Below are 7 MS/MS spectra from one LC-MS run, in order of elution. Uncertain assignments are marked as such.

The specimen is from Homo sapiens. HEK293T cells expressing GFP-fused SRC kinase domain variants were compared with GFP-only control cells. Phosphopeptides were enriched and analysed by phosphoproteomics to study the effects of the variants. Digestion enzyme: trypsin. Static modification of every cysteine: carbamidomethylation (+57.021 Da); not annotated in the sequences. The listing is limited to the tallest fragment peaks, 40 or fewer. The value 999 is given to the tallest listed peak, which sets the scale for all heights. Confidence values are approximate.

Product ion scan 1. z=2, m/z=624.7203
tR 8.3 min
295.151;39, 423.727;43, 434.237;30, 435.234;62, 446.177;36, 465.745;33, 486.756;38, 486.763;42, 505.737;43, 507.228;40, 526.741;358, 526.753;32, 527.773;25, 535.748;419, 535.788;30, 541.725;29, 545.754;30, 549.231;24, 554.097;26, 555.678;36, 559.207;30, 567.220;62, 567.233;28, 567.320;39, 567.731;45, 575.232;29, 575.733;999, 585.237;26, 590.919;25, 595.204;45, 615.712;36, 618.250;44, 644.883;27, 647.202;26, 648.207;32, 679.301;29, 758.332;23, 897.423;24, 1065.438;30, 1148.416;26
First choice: S[Phospho]RS[Phospho]RS[Phospho]PYR, probability 0.45
Peak assignments: 575.73 is p-H3PO4++, 435.23 is y3, 615.71 is p-H2O++, 647.20 is b4, 549.23 is b4-H3PO4, 758.33 is y5

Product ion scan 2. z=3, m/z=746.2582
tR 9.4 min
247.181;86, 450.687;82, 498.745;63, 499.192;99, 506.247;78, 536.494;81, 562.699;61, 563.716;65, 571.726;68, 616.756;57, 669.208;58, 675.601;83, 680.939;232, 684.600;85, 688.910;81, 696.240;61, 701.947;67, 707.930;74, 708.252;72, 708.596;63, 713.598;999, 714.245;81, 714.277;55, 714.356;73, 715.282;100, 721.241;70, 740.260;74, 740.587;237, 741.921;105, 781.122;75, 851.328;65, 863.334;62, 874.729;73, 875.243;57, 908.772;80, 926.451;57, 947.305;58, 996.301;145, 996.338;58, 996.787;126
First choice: S[Phospho]GKNSQEDS[Phospho]EDS[Phospho]EDKDVK, probability 0.15; alternatively S[Phospho]GKNS[Phospho]QEDSEDS[Phospho]EDKDVK, probability 0.10; alternatively SGKNS[Phospho]QEDS[Phospho]EDS[Phospho]EDKDVK, probability 0.10
Peak assignments under the best match: 713.60 is p-H3PO4+++, 740.59 is p-NH3+++, 996.30 is b16++, 499.19 is y8-H2O++, 450.69 is y7++, 740.26 is p-H2O+++, 874.73 is b14++, 563.72 is y9-H2O++, 562.70 is b10-H3PO4++, 947.31 is b16-H3PO4++, 669.21 is b11++

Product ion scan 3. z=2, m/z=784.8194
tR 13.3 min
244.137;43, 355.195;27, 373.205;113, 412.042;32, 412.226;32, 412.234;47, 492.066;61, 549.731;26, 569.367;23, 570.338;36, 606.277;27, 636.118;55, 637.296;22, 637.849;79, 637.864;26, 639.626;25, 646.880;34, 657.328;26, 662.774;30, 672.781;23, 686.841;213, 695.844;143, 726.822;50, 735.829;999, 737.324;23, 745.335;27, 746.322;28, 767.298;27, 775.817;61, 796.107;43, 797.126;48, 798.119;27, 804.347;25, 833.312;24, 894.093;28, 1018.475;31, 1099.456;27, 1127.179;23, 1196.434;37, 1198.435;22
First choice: SRS[Phospho]VS[Phospho]RS[Phospho]PVPEK, probability 0.30; alternatively S[Phospho]RSVS[Phospho]RS[Phospho]PVPEK, probability 0.20; alternatively S[Phospho]RS[Phospho]VSRS[Phospho]PVPEK, probability 0.10
Peak assignments under the best match: 735.83 is p-H3PO4++, 373.21 is y3, 775.82 is p-H2O++, 412.23 is b4-H3PO4, 244.14 is b2, 1196.43 is b9, 662.77 is b11-H3PO4++, 355.20 is y3-H2O, 549.73 is b9-H3PO4++, 833.31 is b6

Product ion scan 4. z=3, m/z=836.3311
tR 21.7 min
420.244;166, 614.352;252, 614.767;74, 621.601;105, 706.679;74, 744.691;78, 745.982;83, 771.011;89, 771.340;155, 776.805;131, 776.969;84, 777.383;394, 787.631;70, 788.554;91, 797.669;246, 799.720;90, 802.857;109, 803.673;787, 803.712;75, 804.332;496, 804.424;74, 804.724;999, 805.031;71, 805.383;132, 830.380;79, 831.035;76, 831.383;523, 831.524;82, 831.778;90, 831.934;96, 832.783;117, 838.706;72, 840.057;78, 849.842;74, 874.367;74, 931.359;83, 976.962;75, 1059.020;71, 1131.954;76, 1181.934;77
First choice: IREEELCHHS[Phospho]S[Phospho]SST[Phospho]PLAADK, probability 0.10; alternatively IREEELCHHS[Phospho]SSS[Phospho]T[Phospho]PLAADK, probability 0.10; alternatively IREEELCHHS[Phospho]SS[Phospho]ST[Phospho]PLAADK, probability 0.05; alternatively IREEELCHHS[Phospho]S[Phospho]SS[Phospho]TPLAADK, probability 0.05
Peak assignments under the best match: 803.67 is p-H3PO4+++, 614.35 is y6, 1131.95 is b19-H3PO4++

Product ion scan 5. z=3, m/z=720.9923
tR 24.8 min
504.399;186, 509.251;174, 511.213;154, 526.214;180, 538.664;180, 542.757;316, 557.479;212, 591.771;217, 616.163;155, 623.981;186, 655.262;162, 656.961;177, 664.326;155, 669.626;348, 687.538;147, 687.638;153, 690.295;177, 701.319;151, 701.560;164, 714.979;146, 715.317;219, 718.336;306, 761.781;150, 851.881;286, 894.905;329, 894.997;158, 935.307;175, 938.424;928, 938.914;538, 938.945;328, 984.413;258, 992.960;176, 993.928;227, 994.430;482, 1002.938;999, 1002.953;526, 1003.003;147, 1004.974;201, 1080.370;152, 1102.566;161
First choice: GVESSDVHPAPTVQQMSS[Phospho]PK, probability 0.20; alternatively GVESSDVHPAPTVQQMS[Phospho]SPK, probability 0.10
Peak assignments under the best match: 1002.94 is y18++, 938.42 is y17++, 994.43 is y18-NH3++, 894.91 is y16++, 984.41 is y8, 993.93 is y18-H2O++, 715.32 is p-NH3+++, 591.77 is y10++, 714.98 is p-H2O+++

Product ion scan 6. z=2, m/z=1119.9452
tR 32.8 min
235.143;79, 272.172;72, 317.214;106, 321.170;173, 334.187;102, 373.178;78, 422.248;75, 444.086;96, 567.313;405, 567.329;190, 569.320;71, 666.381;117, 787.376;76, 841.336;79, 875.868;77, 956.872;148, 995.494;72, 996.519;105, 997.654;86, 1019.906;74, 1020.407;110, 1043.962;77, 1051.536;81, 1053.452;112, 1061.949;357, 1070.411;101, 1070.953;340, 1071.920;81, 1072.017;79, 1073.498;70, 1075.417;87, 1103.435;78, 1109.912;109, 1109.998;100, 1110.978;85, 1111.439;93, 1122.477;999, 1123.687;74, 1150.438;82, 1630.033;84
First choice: EAATS[Phospho]SDDEEEDDVVFVSSK, probability 0.45; alternatively EAATSS[Phospho]DDEEEDDVVFVSSK, probability 0.35; alternatively EAAT[Phospho]SSDDEEEDDVVFVSSK, probability 0.10
Peak assignments under the best match: 567.31 is y5, 1070.95 is p-H3PO4++, 666.38 is y6, 1020.41 is y18++ 13C, 1111.44 is p-NH3++, 1019.91 is y18++, 995.49 is y9

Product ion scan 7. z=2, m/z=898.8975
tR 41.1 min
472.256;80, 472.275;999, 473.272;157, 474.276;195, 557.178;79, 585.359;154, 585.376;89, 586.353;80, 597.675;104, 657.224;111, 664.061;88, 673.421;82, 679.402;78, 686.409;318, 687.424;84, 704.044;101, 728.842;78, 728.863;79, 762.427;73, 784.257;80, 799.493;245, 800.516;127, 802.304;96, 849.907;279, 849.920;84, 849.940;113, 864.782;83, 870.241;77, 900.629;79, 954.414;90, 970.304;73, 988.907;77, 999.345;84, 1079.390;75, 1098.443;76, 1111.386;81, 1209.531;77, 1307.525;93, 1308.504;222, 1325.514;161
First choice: DQDS[Phospho]EDEVLTIPEVK, probability 0.90
Peak assignments: 472.28 is y4, 686.41 is y6, 849.91 is p-H3PO4++, 799.49 is y7, 1325.51 is b11, 585.36 is y5, 1111.39 is b9, 557.18 is b5-H3PO4